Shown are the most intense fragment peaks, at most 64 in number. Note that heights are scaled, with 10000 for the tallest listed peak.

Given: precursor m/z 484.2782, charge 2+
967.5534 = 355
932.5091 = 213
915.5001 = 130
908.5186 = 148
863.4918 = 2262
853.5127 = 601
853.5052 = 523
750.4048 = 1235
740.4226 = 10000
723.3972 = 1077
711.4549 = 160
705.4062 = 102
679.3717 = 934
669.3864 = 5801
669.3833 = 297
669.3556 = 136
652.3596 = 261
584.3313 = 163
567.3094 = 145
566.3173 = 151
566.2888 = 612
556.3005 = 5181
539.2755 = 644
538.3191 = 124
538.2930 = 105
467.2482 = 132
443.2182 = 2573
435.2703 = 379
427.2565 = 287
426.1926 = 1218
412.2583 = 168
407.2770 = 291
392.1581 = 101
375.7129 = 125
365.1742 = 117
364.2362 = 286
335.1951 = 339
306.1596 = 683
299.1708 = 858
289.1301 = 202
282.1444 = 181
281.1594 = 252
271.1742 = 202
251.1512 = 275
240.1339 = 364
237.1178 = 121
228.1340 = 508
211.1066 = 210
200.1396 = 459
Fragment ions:
y2: 306.1596
y3: 443.2182
y4: 556.3005
y5: 669.3864
y5²⁺: 335.1951
y6: 740.4226
y7: 853.5052
y7²⁺: 427.2565
b2: 228.1340
b3: 299.1708
b4: 412.2583
y2-NH3: 289.1301
y3-NH3: 426.1926
y4-H2O: 538.2930
y4-NH3: 539.2755
y5-NH3: 652.3596
y6-NH3: 723.3972
b2-NH3: 211.1066
b3-H2O: 281.1594
b3-NH3: 282.1444
a2: 200.1396
a3: 271.1742
parent: 967.5534
LH internal: 251.1512
LLH internal: 364.2362
ALLH internal: 435.2703
Proposed sequence: NLALLHMR
Confidence in the match: firm, 99%
Elemental formula: C42H74N14O10S | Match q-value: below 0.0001 | Species: Caulobacter vibrioides

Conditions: The material is from Caulobacter vibrioides NA1000. The sample: strain: NA1000; material: whole cells. Cleavage enzyme: trypsin. MS instrument: timsTOF Pro.